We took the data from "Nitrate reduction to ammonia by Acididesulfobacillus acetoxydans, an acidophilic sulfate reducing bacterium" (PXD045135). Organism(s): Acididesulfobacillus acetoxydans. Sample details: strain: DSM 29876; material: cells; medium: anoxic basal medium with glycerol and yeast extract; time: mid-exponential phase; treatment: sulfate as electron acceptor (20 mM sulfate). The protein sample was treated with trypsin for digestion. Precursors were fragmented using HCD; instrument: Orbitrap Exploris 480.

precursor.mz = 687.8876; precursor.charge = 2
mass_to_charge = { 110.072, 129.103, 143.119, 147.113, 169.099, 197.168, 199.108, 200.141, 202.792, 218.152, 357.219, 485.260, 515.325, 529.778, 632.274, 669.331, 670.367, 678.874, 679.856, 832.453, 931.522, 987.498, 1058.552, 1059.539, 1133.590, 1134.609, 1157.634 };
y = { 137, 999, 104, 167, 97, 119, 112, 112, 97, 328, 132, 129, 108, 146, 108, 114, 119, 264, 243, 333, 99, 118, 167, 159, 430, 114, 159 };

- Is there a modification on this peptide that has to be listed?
  Modifications to report: none.

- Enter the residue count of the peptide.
  It has 14 residues.

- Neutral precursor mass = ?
  1373.761 Da, the result of (m/z minus 1.00728) times 2.

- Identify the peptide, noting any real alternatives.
  KLDSVGNTTAAVAK
Confidence: 99%

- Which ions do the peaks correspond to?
  147.113 y1
218.152 y2
832.453 y9
931.522 y10
1133.590 y12
357.219 b3
987.498 b10
1058.552 b11
529.778 b11^2
1157.634 b12
129.103 y1-H2O
200.141 y2-H2O
485.260 b10-H2O^2
678.874 p-H2O^2